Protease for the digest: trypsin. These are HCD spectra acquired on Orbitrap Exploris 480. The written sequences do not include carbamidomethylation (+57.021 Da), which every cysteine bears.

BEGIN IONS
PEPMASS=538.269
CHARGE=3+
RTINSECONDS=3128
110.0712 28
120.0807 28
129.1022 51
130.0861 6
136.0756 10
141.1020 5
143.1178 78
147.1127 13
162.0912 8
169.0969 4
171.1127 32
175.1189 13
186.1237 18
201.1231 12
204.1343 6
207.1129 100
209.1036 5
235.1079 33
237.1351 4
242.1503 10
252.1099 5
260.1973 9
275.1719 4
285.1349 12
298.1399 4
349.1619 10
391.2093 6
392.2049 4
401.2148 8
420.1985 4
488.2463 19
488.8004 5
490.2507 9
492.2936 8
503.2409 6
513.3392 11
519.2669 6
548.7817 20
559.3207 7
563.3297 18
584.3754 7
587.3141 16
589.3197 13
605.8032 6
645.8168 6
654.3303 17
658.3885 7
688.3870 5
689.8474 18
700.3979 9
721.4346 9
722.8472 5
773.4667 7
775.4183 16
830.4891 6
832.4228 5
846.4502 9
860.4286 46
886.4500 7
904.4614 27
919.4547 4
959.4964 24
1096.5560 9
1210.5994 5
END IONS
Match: SFAPNHVCIVSPER
Estimated probability: 0.99
Modified residues: only the fixed ones
Calculated monoisotopic mass: 1611.7828 Da
Intensity explained: 47%
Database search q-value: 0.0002
Measured neutral mass: 1611.785 Da
Order not shown by the fragments: S1-F2, P12-E13
Labelled peaks: a2 at 207.1129, y7 at 860.4286, b2 at 235.1079, Imm-H at 110.0712, Imm-F at 120.0807, y8 at 959.4964, y9^2+ at 548.7817, y4 at 488.2463, y12^2+ at 689.8474, y11^2+ at 654.3303, y5 at 587.3141, y1 at 175.1189, internal PNH at 349.1619, y6 at 700.3979, y9 at 1096.5560, y3 at 401.2148, y11-NH3^2+ at 645.8168, y10^2+ at 605.8032, y10 at 1210.5994, internal AP-CO at 141.1020, internal NH at 252.1099, internal APNH at 420.1985, internal HV at 237.1351, internal AP at 169.0969